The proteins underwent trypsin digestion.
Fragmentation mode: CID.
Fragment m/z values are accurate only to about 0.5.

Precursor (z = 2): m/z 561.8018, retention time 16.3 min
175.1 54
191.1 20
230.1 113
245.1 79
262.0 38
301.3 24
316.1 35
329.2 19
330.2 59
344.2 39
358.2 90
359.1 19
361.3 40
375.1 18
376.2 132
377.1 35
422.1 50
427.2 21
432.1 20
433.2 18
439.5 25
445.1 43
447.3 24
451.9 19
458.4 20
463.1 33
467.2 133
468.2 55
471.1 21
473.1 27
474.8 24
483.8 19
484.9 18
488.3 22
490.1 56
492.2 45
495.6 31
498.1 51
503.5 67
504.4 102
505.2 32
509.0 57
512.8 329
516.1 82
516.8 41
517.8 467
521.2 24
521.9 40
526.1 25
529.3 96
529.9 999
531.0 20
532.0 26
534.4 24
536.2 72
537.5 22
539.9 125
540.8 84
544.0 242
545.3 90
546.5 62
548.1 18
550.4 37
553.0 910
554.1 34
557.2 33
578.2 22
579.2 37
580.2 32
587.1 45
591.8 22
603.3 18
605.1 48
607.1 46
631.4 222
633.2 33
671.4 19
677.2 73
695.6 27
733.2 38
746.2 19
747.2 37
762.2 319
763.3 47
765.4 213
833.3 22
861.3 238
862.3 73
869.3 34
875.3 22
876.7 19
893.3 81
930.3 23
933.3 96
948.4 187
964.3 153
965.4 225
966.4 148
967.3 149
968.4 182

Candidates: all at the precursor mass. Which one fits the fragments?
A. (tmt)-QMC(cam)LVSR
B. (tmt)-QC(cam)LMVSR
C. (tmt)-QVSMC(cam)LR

B, i.e. (tmt)-QC(cam)LMVSR. The b and y ion matches total 8 for A, 12 for B and 6 for C.

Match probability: 0.98
Ion assignments: 553.0 -> prec-18^2 | 762.2 -> b4 | 861.3 -> b5 | 631.4 -> b3 | 765.4 -> y6 | 948.4 -> b6 | 358.2 -> b1 | 245.1 -> y2-17 | 862.3 -> b5 M+1 | 330.2 -> a1 | 490.1 -> a2 | 175.1 -> y1 | 763.3 -> b4 M+1 | 492.2 -> y4 | 361.3 -> y3 | 262.0 -> y2 | 930.3 -> b6-18 | 359.1 -> b1 M+1